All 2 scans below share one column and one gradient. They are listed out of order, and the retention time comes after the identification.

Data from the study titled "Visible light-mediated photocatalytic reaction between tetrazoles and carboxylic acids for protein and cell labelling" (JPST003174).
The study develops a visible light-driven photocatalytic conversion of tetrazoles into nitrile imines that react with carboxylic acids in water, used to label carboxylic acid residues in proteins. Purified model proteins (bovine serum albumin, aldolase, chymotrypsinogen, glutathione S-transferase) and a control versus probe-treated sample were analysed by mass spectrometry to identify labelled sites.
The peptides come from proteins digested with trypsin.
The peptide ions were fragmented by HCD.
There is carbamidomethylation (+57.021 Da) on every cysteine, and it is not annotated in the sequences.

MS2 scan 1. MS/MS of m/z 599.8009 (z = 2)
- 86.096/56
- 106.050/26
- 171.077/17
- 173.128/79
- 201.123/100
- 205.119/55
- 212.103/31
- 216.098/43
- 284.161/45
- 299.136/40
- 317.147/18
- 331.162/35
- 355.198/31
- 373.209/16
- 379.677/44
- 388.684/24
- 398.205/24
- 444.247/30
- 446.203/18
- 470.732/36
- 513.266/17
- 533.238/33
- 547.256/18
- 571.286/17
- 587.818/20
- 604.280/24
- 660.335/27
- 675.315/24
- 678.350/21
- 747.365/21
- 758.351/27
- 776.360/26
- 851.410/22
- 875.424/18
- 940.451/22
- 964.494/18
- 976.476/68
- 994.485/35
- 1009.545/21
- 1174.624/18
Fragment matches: 106.050 y1 +S, 205.119 y2 +V, 201.123 b2 +LS, 373.209 b4 +TA, 444.247 b5 +A, 678.350 b7 +SF, 994.485 b10 +SQT, 284.161 b3-18, 355.198 b4-18, 513.266 b6-18, 660.335 b7-18, 747.365 b8-18, 875.424 b9-18, 976.476 b10-18, 173.128 a2, 216.098 int. SQ, 299.136 int. SQT-18, 317.147 int. SQT, 331.162 int. STAA, 86.096 imm(L/I)
Leading candidate: LSTAASFSQTVS, high
Retention time: 35.9 min

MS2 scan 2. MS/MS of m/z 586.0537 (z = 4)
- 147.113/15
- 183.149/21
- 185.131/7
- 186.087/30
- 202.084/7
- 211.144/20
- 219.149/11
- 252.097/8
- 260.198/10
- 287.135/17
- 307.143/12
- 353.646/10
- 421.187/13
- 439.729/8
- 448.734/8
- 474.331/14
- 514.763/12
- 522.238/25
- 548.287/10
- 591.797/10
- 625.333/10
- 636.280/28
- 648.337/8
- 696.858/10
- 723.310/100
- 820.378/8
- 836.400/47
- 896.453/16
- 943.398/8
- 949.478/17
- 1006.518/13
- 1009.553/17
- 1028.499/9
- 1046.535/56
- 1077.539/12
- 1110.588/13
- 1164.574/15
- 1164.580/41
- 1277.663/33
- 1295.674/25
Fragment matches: 147.113 y1 +K, 307.143 y2 +C, 421.187 y3 +N, 522.238 y4 +T, 636.280 y5 +N, 723.310 y6 +S, 836.400 y7 +L, 949.478 y8 +L, 1046.535 y9 +P, 186.087 b2 +AN, 287.135 b3 +T, 896.453 b8, 448.734 b8^2+, 548.287 b10^2+ +QA, 591.797 b11^2+ +S, 1295.674 b12 +L, 648.337 b12^2+, 696.858 b13^2+ +P, 353.646 y6-17^2+, 514.763 y9-18^2+, 439.729 b8-18^2+, 1006.518 b9-18, 1077.539 b10-18, 1164.574 b11-18, 1277.663 b12-18, 183.149 int. LP-28, 202.084 int. SN, 211.144 int. LP
Leading candidate: ANTPDRLQQASLPLLSNTNCK, high
Retention time: 38.5 min